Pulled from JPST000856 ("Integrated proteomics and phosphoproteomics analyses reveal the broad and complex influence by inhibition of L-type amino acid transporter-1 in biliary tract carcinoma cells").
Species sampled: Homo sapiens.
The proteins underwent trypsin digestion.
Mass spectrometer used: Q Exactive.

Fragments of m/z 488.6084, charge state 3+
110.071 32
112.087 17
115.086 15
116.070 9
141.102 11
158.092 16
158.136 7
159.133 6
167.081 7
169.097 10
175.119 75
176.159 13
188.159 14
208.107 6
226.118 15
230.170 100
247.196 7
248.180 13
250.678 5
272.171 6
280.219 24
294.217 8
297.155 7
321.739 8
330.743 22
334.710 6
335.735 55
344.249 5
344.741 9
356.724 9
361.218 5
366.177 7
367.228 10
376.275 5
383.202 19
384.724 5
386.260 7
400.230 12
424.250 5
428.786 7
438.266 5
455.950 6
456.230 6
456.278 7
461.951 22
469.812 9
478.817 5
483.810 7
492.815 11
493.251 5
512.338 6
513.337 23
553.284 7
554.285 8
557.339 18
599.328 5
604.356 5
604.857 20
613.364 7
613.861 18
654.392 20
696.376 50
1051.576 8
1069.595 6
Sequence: (+229.16)-K(+229.16)T(+79.97)PAQPQR
Confidence: 98%
Not ruled out: nothing close
Mods: a TMT 6/10/11-plex tag on the N-terminus, a TMT 6/10/11-plex tag on K1 and phosphorylation on T2 | Molecular formula: C55[13C]8H109N16[15N]2O19P | Mass error: -2.0 ppm | Intensity explained: 43% | Cleavages seen: 5 of 7 | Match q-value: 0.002 | Protein match: Targeting protein for Xklp2 (TPX2, Q9ULW0) | Location: 112-119 | Species: Homo sapiens | Precursor neutral mass: 1462.803 Da | Residues the ladder does not order: A4-Q5, P6-Q7
Interpreted peaks:
ion	m/z
immonium R-NH3	112.087
y1-NH3	158.092
y1	175.119
intact tag	230.170
b1 2+	294.217
int(PAQ)	297.155
b2-H3PO4 2+	335.735
y3-NH3	383.202
b2 2+	384.724
y3	400.230
b3-H2O 2+	424.250
parent-H3PO4 3+	455.950
b5-H3PO4 2+	483.810
y5	599.328
y6	696.376